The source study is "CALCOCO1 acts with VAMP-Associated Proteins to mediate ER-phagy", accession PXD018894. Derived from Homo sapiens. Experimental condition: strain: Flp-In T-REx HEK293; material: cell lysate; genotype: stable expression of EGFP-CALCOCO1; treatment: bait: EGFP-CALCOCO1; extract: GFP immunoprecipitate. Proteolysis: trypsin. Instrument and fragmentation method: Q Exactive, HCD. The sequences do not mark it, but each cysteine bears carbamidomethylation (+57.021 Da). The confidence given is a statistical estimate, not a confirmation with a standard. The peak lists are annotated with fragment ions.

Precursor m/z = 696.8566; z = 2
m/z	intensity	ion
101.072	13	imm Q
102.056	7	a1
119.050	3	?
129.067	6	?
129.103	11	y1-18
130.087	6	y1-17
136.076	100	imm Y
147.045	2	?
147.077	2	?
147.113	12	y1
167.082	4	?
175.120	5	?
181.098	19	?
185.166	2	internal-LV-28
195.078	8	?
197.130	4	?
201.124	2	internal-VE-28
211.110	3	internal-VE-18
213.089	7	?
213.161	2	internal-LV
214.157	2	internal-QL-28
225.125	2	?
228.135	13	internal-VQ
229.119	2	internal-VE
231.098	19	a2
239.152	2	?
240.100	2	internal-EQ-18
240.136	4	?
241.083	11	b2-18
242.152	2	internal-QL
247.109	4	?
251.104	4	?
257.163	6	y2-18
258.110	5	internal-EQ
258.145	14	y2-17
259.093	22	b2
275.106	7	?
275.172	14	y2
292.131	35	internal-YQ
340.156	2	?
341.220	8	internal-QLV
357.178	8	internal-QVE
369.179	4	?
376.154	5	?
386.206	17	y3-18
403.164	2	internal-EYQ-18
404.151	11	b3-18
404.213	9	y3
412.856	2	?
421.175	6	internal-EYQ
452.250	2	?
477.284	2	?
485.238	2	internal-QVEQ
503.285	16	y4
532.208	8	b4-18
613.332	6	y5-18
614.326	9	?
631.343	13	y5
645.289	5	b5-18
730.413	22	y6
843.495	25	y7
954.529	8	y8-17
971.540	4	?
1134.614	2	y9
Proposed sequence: EEYQLVQVEQK (99%)
Molecular formula: C61H97N15O22
Calculated monoisotopic mass: 1391.6933 Da
Error: +3.9 ppm
Share of listed intensity explained: 81%
Backbone bonds with an ion: 8 of 10
Protein: Nucleolar RNA helicase 2 (DDX21, Q9NR30)
Organism: Homo sapiens
Observed mass: 1391.699 Da